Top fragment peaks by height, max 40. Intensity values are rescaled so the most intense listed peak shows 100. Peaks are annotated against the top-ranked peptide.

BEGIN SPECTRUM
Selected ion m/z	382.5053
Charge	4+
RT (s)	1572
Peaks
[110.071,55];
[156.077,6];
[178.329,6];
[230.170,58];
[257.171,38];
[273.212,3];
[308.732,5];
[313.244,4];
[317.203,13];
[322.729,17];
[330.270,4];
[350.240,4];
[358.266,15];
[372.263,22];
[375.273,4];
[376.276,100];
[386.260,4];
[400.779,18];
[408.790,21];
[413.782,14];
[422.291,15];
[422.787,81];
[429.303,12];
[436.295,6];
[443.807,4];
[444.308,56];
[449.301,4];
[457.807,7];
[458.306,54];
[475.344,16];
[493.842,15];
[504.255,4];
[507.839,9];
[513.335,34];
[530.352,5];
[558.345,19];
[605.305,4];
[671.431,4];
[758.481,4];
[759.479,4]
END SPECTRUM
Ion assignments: 376.276 = y1 | 422.787 = b4 2+ | 230.170 = tag ion | 110.071 = imm H | 458.306 = b5 2+ | 257.171 = y2 2+ | 513.335 = y2 | 372.263 = b3 2+ | 322.729 = b2 2+ | 358.266 = y1-H2O | 413.782 = b4-H2O 2+ | 507.839 = b6 2+ | 449.301 = b5-H2O 2+
Potential peptides:
  (tmt)-GK(tmt)VTAVHK(tmt) (high, 99%)
PTMs: a TMT 6/10/11-plex tag on the N-terminus, a TMT 6/10/11-plex tag on K2 and a TMT 6/10/11-plex tag on K8; Molecular formula: C61[13C]12H126N15[15N]3O16; Precursor mass error: +0.5 ppm; Bonds covered: 6 of 7; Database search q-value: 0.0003; Species: Homo sapiens; Order taken from the database: G1-K2

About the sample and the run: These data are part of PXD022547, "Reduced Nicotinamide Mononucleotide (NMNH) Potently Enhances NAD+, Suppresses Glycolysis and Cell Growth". The specimen is from Homo sapiens. Experimental condition: material: cultured cells. Proteolysis: trypsin. Data were collected with HCD fragmentation on Orbitrap Fusion Lumos.